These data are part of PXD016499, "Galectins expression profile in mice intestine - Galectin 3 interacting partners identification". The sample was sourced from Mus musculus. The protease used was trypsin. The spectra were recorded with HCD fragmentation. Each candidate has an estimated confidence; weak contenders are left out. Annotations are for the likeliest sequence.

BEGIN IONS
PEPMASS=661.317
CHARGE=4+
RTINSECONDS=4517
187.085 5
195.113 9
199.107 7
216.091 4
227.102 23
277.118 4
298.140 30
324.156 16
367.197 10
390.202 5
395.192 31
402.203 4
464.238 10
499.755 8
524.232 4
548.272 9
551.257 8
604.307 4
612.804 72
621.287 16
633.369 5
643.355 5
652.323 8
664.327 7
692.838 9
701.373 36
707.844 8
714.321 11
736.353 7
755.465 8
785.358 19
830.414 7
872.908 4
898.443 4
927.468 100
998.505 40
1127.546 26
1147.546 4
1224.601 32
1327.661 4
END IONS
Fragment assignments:
  621.29 y6+
  692.84 y13++
  736.35 y14++
  872.91 y16++
  551.26 b6+
  714.32 b7+
  785.36 b8+
  898.44 b9+
Possible sequences:
- AHDGGIYAISWSPDSTHLLSASGD[+57.0215]K | 0.35